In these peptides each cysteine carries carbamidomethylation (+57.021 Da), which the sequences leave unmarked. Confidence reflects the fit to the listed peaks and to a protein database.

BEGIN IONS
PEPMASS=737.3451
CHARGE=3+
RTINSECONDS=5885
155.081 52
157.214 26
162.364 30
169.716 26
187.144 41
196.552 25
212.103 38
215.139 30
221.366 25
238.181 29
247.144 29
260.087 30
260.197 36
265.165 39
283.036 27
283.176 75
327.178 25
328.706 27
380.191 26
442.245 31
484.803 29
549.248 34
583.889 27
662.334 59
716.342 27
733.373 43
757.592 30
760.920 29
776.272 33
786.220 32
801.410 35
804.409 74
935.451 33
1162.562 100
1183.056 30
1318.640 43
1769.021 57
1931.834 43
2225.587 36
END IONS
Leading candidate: VFIGEECVGGGSDVAALEESGK (prob. 90%)
Mods: only the fixed ones; Chemical formula: C93H148N24O36S; Matched intensity: 27%; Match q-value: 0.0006; From protein: Glutaredoxin (thioltransferase) (GLRX, A0A671U4I7); Residues: 73-94; Taxon: Sparus aurata
Annotation: 247.144 = b2; 260.087 = GSD internal; 549.248 = y5; 662.334 = y6; 716.342 = y7-17; 733.373 = y7; 804.409 = y8; 1162.562 = y12

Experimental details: Sample species: Sparus aurata. Sample details: material: liver; trial: overcrowding; time: 54 days. Proteolysis was carried out with trypsin. Spectra from Q Exactive.